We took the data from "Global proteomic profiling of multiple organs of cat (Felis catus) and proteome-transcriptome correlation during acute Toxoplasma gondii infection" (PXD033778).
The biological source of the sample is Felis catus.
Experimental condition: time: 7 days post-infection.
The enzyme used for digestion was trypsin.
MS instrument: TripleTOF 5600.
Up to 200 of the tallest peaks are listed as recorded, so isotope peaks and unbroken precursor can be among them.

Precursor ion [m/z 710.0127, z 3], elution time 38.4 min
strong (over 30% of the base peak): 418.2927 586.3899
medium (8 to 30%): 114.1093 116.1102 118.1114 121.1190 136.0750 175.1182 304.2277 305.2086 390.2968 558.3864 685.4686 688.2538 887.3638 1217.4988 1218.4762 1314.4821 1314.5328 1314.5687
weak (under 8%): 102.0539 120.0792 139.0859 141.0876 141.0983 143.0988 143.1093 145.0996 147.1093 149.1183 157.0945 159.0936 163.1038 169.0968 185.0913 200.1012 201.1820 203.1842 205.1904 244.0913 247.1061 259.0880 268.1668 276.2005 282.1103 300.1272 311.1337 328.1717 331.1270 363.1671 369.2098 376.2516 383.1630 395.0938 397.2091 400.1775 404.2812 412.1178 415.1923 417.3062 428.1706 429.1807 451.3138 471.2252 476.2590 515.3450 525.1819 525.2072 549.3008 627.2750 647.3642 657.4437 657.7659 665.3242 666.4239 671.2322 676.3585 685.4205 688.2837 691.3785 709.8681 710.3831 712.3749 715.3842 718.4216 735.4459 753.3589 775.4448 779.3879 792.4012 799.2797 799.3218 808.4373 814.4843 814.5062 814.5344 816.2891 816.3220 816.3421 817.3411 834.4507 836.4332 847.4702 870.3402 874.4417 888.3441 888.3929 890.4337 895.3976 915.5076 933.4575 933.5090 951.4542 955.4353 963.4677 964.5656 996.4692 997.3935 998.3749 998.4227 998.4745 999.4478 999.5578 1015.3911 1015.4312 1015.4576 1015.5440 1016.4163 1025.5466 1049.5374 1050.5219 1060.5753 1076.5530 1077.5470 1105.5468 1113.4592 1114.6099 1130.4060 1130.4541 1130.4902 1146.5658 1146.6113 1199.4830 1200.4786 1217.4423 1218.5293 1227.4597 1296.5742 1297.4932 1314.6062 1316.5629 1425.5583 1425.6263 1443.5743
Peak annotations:
- Imm-E, 102.0539
- reporter, 114.1093
- reporter, 116.1102
- reporter, 118.1114
- reporter, 121.1190
- y1+, 175.1182
- LPG internal, 268.1668
- a1+, 390.2968
- LPGE internal, 397.2091
- b1+, 418.2927
- y10++, 657.7659
- y5-H2O+, 665.3242
- b4+, 685.4686
- y13++, 799.3218
- b5+, 814.5062
- y7+, 895.3976
- y10-NH3+, 1297.4932
- y10+, 1314.5328
- y11-H2O+, 1425.5583
- y11+, 1443.5743
Proposed peptide: [iTRAQ8plex]-ILPGEVC[Carbamidomethyl]C[Carbamidomethyl]PDEQHNR
Probability: 90%
PTMs: an iTRAQ 8-plex tag on the N-terminus, carbamidomethylation on C7 and carbamidomethylation on C8; Formula: C81[13C]7H142N27[15N]O29S2; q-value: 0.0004; Protein match: Usherin (USH2A, A0ABI7W536); Protein positions: 3245-3259; Species: Felis catus